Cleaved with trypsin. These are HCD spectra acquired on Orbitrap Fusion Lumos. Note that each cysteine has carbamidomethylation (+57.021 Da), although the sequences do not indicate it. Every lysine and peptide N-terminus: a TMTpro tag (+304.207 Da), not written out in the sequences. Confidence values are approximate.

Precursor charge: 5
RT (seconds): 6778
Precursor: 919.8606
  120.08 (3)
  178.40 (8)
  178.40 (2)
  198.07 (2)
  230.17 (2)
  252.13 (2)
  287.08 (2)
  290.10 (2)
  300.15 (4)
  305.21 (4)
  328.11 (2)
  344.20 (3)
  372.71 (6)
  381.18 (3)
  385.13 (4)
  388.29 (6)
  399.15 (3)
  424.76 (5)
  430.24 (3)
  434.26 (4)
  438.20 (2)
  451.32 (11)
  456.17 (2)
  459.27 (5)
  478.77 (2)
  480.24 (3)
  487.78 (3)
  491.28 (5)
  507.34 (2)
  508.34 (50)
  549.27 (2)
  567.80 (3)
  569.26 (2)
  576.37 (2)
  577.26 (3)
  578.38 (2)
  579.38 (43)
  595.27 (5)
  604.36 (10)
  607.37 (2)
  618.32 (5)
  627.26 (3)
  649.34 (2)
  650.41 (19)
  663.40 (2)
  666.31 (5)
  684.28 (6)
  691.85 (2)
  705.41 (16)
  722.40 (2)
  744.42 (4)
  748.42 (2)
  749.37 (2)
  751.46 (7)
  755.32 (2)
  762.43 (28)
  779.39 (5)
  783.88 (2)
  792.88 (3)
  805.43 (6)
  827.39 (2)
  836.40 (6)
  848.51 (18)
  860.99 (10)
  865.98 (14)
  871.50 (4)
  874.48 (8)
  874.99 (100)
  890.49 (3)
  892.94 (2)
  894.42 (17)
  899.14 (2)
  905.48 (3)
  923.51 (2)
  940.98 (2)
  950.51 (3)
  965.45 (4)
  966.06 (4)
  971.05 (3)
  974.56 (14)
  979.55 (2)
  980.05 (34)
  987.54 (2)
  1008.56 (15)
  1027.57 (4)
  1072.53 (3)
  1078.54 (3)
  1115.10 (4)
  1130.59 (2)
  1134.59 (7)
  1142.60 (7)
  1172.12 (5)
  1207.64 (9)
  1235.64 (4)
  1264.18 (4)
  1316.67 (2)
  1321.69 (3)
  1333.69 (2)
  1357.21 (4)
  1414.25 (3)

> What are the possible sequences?
EGITGPPADSSKPIGPDDAIDALSSDFTCGS[Phospho]PTAAGK
Chance of being right: 99%

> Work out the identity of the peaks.
- imm(F), 120.08
- int. GPP, 252.13
- int. DSS, 290.10
- int. DAI, 300.15
- intact tag, 305.21
- int. PDD, 328.11
- int. PPAD, 381.18
- int. GPDD, 385.13
- int. PDDA, 399.15
- y6^2+, 424.76
- b1, 434.26
- y1, 451.32
- y7-H3PO4^2+, 459.27
- int. PIGPD, 480.24
- y8-H3PO4^2+, 487.78
- b2, 491.28
- y2, 508.34
- y9-H3PO4^2+, 567.80
- a3, 576.37
- y3, 579.38
- int. PIGPDD, 595.27
- b3, 604.36
- int. SSK, 607.37
- y10-H3PO4^2+, 618.32
- int. PDDAID, 627.26
- y4, 650.41
- y11-H3PO4^2+, 691.85
- b4, 705.41
- int. DSSK, 722.40
- b5-H2O, 744.42
- y12-H3PO4^2+, 749.37
- y5, 751.46
- b5, 762.43
- y13-H3PO4^2+, 792.88
- y14-H3PO4^2+, 836.40
- y6, 848.51
- b12-H2O^2+, 865.98
- b12^2+, 874.99
- int. PADSSK, 890.49
- y15-H3PO4^2+, 892.94
- b13^2+, 923.51
- b14-H2O^2+, 971.05
- y8-H3PO4, 974.56
- b14^2+, 980.05
- b15^2+, 1008.56
- b8, 1027.57
- y8, 1072.53
- y9-H3PO4, 1134.59
- b9, 1142.60
- b18^2+, 1172.12
- b19^2+, 1207.64
- y10-H3PO4, 1235.64
- b20^2+, 1264.18
- b11, 1316.67
- b21^2+, 1321.69
- b22^2+, 1357.21

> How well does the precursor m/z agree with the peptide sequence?
Calc. m/z 919.8594, error +1.3 ppm.

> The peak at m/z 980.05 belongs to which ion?
You are looking at b14^2+ at m/z 980.05, which corresponds to the first 14 residues (EGITGPPADSSKPI), charge 2+.

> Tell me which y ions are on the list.
y1, y2, y3, y4, y5, y6 and y8.

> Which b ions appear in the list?
b1, b2, b3, b4, b5, b8, b9, b11, b12, b13, b14, b15, b18, b19, b20, b21 and b22.